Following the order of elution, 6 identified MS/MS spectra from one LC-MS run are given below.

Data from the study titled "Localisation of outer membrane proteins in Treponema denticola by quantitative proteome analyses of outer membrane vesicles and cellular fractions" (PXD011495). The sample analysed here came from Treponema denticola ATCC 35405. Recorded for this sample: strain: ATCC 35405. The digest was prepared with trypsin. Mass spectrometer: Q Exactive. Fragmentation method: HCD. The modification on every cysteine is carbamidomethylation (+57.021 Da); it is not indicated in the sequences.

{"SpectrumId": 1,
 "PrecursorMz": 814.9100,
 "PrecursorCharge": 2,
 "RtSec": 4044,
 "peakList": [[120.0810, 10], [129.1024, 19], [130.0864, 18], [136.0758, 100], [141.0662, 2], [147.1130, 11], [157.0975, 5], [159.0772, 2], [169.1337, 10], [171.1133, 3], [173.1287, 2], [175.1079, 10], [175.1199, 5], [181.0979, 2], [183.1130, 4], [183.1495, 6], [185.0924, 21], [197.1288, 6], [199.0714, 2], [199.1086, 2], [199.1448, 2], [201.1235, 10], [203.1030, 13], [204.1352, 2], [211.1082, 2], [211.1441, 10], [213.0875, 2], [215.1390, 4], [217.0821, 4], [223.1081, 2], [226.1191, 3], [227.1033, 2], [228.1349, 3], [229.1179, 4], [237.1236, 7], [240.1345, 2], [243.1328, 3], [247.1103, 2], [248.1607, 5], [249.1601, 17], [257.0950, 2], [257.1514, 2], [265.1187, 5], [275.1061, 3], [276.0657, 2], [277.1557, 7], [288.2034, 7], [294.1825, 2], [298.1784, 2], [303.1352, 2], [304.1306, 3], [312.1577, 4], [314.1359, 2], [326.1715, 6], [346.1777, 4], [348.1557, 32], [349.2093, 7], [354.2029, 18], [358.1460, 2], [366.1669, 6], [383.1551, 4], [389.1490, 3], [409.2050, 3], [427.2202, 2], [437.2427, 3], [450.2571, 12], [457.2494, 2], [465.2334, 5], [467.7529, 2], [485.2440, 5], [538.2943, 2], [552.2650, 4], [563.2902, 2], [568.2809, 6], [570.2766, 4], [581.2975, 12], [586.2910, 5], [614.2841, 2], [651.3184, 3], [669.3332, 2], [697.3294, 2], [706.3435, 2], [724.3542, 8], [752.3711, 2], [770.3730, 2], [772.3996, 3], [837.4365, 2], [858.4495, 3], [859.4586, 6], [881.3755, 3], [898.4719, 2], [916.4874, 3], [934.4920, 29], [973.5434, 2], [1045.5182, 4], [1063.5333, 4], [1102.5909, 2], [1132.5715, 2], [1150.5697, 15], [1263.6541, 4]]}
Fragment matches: 147.11: y1 +K | 248.16: y2 +T | 349.21: y3 +T | 450.26: y4 +T | 581.30: y5 +M | 724.35: y6 +E(+14.02) | 837.44: y7 +L | 934.49: y8 +P | 467.75: y8^2 | 1063.53: y9 +E | 1150.57: y10 +S | 1263.65: y11 +L | 203.10: b2 +TT | 366.17: b3 +Y | 129.10: y1-H2O | 130.09: y1-NH3 | 563.29: y5-H2O | 706.34: y6-H2O | 916.49: y8-H2O | 1045.52: y9-H2O | 185.09: b2-H2O | 348.16: b3-H2O | 175.11: a2 | 173.13: int(LS-CO) | 183.11: int(LS-H2O) | 183.15: int(PL-CO) | 199.07: int(SE-H2O) | 199.11: int(EP-CO) | 201.12: int(LS) | 211.14: int(PL) | 217.08: int(SE) | 227.10: int(EP) | 237.12: int(TY-CO) | 247.11: int(E(+14.02)M-CO) | 249.16: int(YL-CO) | 257.10: int(E(+14.02)M-H2O) | 257.15: int(LE(+14.02)) | 265.12: int(TY) | 275.11: int(E(+14.02)M) | 277.16: int(YL) | 314.14: int(SEP) | 354.20: int(PLE(+14.02)) | 427.22: int(LSEP) | 465.23: int(TYLS) | 485.24: int(PLE(+14.02)M) | 586.29: int(PLE(+14.02)MT) | 136.08: imm. Y
Candidate: TTYLSEPLE(+14.02)MTTTK - highly likely, 90%
Modified residues: methylation on E9 | Precursor error: +2.4 ppm | From protein: Long-chain-fatty-acid--CoA ligase, putative (TDE_0942, Q73P57) | Organism: Treponema denticola | Residues whose order the peaks leave open: none

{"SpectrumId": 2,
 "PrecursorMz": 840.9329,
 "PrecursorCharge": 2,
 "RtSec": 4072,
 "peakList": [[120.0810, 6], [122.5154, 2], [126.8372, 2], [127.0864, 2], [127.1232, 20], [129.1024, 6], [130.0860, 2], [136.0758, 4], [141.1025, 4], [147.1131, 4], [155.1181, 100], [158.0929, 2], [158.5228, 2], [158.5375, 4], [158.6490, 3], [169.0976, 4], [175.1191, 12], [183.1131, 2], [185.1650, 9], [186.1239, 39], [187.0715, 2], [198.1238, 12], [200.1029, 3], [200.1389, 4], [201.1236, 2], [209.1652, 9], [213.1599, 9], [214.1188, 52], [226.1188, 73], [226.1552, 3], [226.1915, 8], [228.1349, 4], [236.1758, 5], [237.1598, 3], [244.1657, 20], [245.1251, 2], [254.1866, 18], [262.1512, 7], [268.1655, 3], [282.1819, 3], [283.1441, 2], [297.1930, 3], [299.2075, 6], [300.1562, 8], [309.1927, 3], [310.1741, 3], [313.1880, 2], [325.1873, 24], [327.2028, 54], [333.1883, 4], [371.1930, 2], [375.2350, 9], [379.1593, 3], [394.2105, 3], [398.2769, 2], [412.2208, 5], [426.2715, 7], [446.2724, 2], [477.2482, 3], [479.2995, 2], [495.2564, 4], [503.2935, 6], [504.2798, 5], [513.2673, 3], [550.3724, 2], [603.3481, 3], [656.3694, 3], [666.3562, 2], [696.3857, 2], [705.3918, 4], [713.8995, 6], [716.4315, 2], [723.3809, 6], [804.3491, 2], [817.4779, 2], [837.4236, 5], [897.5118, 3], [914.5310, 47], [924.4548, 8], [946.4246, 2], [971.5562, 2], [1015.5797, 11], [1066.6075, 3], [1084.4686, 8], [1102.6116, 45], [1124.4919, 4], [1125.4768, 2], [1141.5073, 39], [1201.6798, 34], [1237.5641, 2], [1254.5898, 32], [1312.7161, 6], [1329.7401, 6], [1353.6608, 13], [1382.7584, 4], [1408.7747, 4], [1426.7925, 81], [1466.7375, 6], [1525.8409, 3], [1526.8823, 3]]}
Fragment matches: 175.12: y1 +R | 262.15: y2 +S | 333.19: y3 +A | 446.27: y4 +L | 503.29: y5 +G | 666.36: y6 +Y | 723.38: y7 +G | 837.42: y8 +N | 924.45: y9 +S | 1141.51: y11 +GC | 1254.59: y12 +L | 1353.66: y13 +V | 1466.74: y14 +L | 214.12: b2 +NV | 327.20: b3 +L | 426.27: b4 +V | 158.09: y1-NH3 | 245.13: y2-NH3 | 1237.56: y12-NH3 | 309.19: b3-H2O | 310.17: b3-NH3 | 186.12: a2 | 299.21: a3 | 398.28: a4 | 136.08: imm. Y
Candidate: NVLVLGCSNGYGLASR isolated at M+1 - almost certain, 99%
Modified residues: only the fixed ones | From protein: Trans-2-enoyl-CoA reductase [NADH] (fabV, Q73Q47) | Organism: Treponema denticola | Residues whose order the peaks leave open: N1-V2, G6-C7

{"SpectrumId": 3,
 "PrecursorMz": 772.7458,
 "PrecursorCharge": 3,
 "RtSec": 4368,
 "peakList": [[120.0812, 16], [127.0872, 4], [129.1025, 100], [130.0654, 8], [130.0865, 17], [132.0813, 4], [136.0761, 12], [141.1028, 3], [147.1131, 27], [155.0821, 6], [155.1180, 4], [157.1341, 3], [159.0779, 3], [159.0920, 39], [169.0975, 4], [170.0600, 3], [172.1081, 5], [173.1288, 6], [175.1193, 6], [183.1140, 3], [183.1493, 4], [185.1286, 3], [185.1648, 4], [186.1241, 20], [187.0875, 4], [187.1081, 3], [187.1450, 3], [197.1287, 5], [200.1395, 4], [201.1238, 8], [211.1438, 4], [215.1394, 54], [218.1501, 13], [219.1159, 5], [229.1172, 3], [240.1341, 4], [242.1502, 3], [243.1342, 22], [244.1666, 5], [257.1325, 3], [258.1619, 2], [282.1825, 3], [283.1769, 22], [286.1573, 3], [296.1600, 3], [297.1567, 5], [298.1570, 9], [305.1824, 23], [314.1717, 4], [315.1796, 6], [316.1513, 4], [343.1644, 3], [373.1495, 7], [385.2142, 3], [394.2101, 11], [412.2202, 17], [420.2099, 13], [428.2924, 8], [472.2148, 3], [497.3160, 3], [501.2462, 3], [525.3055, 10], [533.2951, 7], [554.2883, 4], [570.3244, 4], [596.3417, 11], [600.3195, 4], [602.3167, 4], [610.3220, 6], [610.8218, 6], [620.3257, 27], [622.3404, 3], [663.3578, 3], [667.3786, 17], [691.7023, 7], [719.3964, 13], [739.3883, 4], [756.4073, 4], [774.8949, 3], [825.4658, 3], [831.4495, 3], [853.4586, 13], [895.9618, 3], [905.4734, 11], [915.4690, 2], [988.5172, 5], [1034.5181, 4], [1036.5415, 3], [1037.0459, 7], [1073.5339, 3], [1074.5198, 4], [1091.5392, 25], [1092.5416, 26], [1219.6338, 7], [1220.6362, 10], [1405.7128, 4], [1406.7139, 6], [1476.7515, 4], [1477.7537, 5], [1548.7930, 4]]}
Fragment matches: 147.11: y1 +K | 218.15: y2 +A | 305.18: y3 +S | 420.21: y4 +D | 533.30: y5 +L | 620.33: y6 +S | 719.40: y7 +V | 905.47: y8 +W | 1034.52: y9 +E | 1091.54: y10 +G | 1219.63: y11 +K | 610.32: y11^2 | 1405.71: y12 +W | 1476.75: y13 +A | 1036.54: y19^2 | 243.13: b2 +IE | 525.31: b5 +PGK | 129.10: y1-H2O | 130.09: y1-NH3 | 200.14: y2-H2O | 201.12: y2-NH3 | 602.32: y6-H2O | 1073.53: y10-H2O | 1074.52: y10-NH3 | 215.14: a2 | 127.09: int(PG-CO) | 155.08: int(PG) | 157.13: int(LA-CO) | 159.08: int(SA) | 169.10: int(VS-H2O) | 185.13: int(LA) | 186.12: int(GK) | 187.11: int(VS) | 229.12: int(LD) | 258.16: int(WV-CO) | 283.18: int(PGK) | 286.16: int(WV) | 296.16: int(ELA-H2O) | 314.17: int(ELA) | 315.18: int(WK) | 316.15: int(SLD) | 373.15: int(GEW) | 412.22: int(EPGK) | 501.25: int(WKGE) | 596.34: int(PGKELA) | 159.09: imm. W | 610.82: y11^2+i | 1037.05: y19^2+i | 1092.54: y10+i | 1220.64: y11+i | 1406.71: y12+i | 1477.75: y13+i
Candidate: IEPGKELAAWKGEWVSLDSAK isolated at M+2 - almost certain, 99%
Modified residues: none | From protein: Hemin-binding protein B (hbpB, Q73L11) | Organism: Treponema denticola | Residues whose order the peaks leave open: I1-E2, P3-K5, E6-A8

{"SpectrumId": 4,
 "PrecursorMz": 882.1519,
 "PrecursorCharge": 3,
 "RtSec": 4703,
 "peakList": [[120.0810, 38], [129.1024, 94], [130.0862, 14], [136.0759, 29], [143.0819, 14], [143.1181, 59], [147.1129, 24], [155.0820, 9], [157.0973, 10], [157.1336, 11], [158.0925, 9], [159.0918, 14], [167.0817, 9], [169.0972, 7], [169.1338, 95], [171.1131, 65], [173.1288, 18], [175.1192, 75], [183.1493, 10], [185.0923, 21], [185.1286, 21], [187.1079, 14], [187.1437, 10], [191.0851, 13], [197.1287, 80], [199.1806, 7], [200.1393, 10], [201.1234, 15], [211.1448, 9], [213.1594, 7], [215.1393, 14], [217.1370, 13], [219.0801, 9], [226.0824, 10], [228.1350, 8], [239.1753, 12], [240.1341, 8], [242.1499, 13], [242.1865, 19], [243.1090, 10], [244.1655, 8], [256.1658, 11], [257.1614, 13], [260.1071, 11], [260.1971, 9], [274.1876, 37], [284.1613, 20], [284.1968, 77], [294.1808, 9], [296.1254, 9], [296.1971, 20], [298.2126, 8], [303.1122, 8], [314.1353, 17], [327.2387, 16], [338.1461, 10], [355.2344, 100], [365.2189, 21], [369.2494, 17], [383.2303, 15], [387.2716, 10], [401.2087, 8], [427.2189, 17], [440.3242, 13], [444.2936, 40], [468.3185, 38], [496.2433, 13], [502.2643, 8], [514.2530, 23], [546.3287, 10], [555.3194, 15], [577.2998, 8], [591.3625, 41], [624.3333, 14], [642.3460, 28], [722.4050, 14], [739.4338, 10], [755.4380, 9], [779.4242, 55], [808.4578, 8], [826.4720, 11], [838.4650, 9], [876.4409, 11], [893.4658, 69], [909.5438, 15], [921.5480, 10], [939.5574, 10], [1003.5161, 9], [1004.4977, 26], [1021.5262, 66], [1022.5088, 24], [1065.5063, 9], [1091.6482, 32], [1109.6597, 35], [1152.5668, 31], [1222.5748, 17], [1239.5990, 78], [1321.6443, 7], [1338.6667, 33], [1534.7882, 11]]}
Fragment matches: 175.12: y1 +R | 274.19: y2 +V | 387.27: y3 +I | 444.29: y4 +G | 591.36: y5 +F | 722.41: y6 +M | 779.42: y7 +G | 893.47: y8 +N | 1021.53: y9 +Q | 1152.57: y10 +M | 1239.60: y11 +S | 1338.67: y12 +V | 1534.79: y14 +PV | 171.11: b2 +AV | 284.20: b3 +L | 355.23: b4 +A | 468.32: b5 +L | 909.54: b9 | 1109.66: b11 +LS | 158.09: y1-NH3 | 257.16: y2-NH3 | 876.44: y8-NH3 | 1004.50: y9-NH3 | 1222.57: y11-NH3 | 1321.64: y12-NH3 | 1091.65: b11-H2O | 546.33: b11-H2O^2 | 143.12: a2 | 327.24: a4 | 440.32: a5 | 157.10: int(PS-CO) | 157.13: int(LA-CO) | 167.08: int(PS-H2O) | 169.10: int(VS-H2O) | 169.13: int(PV-CO) | 173.13: int(LS-CO) | 185.09: int(PS) | 185.13: int(LA) | 187.11: int(VS) | 191.09: int(SM-CO) | 197.13: int(PV) | 201.12: int(LS) | 213.16: int(VL) | 219.08: int(SM) | 242.19: int(LK) | 243.11: int(QN) | 260.11: int(MQ) | 284.16: int(SPV) | 296.13: int(PSE-H2O) | 296.20: int(PVV) | 298.21: int(LAL) | 303.11: int(NGM) | 314.14: int(PSE) | 383.23: int(SPVV) | 427.22: int(PSEL) | 514.25: int(PSELS) | 120.08: imm. F
Candidate: AVLALKPSELSPVVSMQNGMFGIVR isolated at M+1 - almost certain, 99%
Modified residues: none | From protein: PpiC domain-containing protein (TDE_2526, Q73JW1) | Organism: Treponema denticola | Residues whose order the peaks leave open: A1-V2, K6-E9, L10-S11, P12-V13

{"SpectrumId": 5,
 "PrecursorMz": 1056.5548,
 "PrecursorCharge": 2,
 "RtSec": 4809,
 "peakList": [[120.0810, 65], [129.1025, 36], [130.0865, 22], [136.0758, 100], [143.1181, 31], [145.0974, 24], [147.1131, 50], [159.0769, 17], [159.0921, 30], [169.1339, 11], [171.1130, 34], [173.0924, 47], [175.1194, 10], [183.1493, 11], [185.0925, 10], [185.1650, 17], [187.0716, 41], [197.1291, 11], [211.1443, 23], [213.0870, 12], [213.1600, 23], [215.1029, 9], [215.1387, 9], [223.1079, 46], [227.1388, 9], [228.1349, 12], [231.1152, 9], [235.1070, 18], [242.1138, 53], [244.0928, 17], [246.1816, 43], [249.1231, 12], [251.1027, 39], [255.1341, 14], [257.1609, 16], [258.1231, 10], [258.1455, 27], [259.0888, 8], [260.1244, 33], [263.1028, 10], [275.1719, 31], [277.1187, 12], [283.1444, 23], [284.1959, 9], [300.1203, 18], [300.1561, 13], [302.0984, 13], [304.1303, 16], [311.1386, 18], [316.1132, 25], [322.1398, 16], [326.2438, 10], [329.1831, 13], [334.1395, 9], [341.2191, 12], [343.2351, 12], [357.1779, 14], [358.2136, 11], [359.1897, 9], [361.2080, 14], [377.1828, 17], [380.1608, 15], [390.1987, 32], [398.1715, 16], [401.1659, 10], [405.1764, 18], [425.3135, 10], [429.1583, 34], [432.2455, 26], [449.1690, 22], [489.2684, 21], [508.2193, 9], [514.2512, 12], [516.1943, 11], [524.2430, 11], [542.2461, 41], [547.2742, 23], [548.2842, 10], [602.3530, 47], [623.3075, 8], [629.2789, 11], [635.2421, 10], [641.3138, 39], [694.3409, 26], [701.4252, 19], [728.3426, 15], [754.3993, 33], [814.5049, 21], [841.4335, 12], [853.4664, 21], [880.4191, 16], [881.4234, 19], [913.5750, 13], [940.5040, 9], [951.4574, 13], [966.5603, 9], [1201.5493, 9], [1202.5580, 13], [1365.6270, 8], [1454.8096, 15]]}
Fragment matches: 147.11: y1 +K | 275.17: y2 +Q | 390.20: y3 +D | 489.27: y4 +V | 602.35: y5 +L | 701.43: y6 +V | 814.50: y7 +L | 913.58: y8 +V | 1454.81: y13 | 173.09: b2 +TA | 260.12: b3 +S | 129.10: y1-H2O | 130.09: y1-NH3 | 257.16: y2-H2O | 258.15: y2-NH3 | 242.11: b3-H2O | 405.18: b4-H2O | 145.10: a2 | 300.12: int(PSD) | 304.13: int(ASY-H2O) | 322.14: int(ASY) | 326.24: int(IVL) | 380.16: int(SYF-H2O) | 398.17: int(SYF) | 425.31: int(IVLV) | 542.25: int(PSDEI) | 641.31: int(PSDEIV) | 120.08: imm. F | 136.08: imm. Y
Candidate: TASYFSPSDEIVLVLVDQK isolated at M+1 - almost certain, 99%
Modified residues: none | From protein: Adenylate/guanylate cyclase catalytic domain protein (TDE_0411, Q73QN2) | Organism: Treponema denticola | Residues whose order the peaks leave open: T1-A2, Y4-S6, P7-I11

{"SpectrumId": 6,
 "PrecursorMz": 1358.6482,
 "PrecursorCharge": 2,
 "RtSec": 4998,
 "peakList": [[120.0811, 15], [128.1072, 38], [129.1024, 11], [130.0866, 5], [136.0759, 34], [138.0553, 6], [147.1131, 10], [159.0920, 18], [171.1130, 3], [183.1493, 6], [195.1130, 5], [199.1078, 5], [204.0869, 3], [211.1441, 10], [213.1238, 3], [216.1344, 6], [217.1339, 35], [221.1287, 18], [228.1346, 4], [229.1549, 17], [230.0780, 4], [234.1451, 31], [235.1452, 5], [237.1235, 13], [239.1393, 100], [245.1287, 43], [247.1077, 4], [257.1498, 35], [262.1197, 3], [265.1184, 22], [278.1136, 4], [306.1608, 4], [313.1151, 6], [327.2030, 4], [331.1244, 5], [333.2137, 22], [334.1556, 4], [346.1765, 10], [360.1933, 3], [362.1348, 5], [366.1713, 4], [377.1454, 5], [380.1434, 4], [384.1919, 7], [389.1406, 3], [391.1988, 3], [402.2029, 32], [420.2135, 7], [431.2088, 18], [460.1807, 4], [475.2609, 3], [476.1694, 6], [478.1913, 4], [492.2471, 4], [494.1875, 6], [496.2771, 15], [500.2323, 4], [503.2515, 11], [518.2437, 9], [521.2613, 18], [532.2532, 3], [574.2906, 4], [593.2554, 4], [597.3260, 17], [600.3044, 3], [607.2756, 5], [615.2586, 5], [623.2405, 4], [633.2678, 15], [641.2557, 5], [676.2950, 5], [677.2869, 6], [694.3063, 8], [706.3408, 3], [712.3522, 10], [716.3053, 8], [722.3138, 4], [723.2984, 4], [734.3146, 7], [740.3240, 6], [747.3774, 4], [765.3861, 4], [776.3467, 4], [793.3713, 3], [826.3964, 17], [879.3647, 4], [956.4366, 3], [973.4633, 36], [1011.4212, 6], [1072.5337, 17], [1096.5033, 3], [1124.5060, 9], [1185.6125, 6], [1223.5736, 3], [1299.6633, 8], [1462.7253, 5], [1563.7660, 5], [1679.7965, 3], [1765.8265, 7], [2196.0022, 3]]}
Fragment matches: 147.11: y1 +K | 234.15: y2 +S | 333.21: y3 +V | 496.28: y4 +Y | 597.33: y5 +T | 712.35: y6 +D | 826.40: y7 +N | 973.46: y8 +F | 1072.53: y9 +V | 1185.61: y10 +L | 1299.66: y11 +N | 1462.73: y12 +Y | 1563.77: y13 +T | 1765.83: y15 +SD | 257.15: b2 +(+42.01)-IT | 420.21: b3 +Y | 521.26: b4 +T | 765.39: b6 +PF | 129.10: y1-H2O | 130.09: y1-NH3 | 216.13: y2-H2O | 956.44: y8-NH3 | 239.14: b2-H2O | 402.20: b3-H2O | 503.25: b4-H2O | 600.30: b5-H2O | 747.38: b6-H2O | 128.11: a1 | 229.15: a2 | 171.11: int(TP-CO) | 199.11: int(TP) | 217.13: int(PF-CO) | 228.13: int(NL) | 230.08: int(ND) | 237.12: int(TY-CO) | 245.13: int(PF) | 247.11: int(TY-H2O) | 262.12: int(FN) | 265.12: int(TY) | 278.11: int(YN) | 306.16: int(FW-CO) | 313.12: int(NDT-H2O) | 327.20: int(NLV) | 331.12: int(NDT) | 334.16: int(FW) | 346.18: int(TPF) | 362.13: int(DTY-H2O) | 377.15: int(FND) | 380.14: int(DTY) | 391.20: int(YNL) | 431.21: int(PFW) | 478.19: int(FNDT) | 492.25: int(TYNL) | 494.19: int(DTYN) | 518.24: int(PFWS) | 532.25: int(TPFW) | 633.27: int(PFWSD) | 734.31: int(PFWSDT) | 120.08: imm. F | 136.08: imm. Y | 159.09: imm. W
Candidate: (+42.01)-ITYTPFWSDTYNLVFNDTYVSK - highly likely, 85%
Modified residues: acetylation on the N-terminus | Precursor error: +2.7 ppm | From protein: Peptide ABC transporter, peptide-binding protein OppA (oppA, Q73NT1) | Organism: Treponema denticola | Residues whose order the peaks leave open: I1-T2, P5-F6, S8-D9